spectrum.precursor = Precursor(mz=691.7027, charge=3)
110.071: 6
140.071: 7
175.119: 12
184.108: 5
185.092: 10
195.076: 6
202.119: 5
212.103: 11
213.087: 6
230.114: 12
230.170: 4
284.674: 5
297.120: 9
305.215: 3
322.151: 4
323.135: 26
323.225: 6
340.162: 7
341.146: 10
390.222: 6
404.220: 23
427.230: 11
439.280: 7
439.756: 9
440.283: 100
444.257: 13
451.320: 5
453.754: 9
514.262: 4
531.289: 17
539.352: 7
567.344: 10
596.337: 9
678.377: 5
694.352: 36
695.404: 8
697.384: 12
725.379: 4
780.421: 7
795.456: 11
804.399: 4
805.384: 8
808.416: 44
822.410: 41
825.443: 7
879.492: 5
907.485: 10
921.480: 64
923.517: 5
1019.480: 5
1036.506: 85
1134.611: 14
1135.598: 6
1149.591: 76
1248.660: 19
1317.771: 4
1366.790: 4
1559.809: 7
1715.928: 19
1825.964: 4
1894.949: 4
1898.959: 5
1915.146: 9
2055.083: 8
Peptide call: [TMTpro]-QTQYVLDVQYSPTAR, 95%
Formula: C86[13C]7H146N22[15N]2O29; Calculated monoisotopic mass: 2072.0863 Da; Share of listed intensity explained: 56%; Cleavages seen: 9 of 14; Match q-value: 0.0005; Protein match: Cell adhesion molecule 4 (Cadm4, Q1WIM1); Location: 213-227; Taxon: Rattus norvegicus; Residues whose order the peaks leave open: Q1-Y4, P12-A14
Fragment assignments: 175.12 (y1), 185.09 (internal-SP), 202.12 (internal-TQ-CO), 212.10 (internal-TQ-H2O), 230.11 (internal-TQ), 305.22 (cleaved tag), 427.23 (y4-NH3), 444.26 (y4), 514.26 (y5-NH3), 531.29 (y5), 694.35 (y6), 804.40 (y7-H2O), 805.38 (y7-NH3), 808.42 (b4-NH3), 822.41 (y7), 825.44 (b4), 907.49 (b5-NH3), 921.48 (y8), 1019.48 (y9-NH3), 1036.51 (y9), 1134.61 (b7-H2O), 1135.60 (b7-NH3), 1149.59 (y10), 1248.66 (y11)

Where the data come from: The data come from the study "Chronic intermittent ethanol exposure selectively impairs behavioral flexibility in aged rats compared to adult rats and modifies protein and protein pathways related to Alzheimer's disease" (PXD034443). Sample species: Rattus norvegicus. The digestion used trypsin. MS used: Q Exactive HF.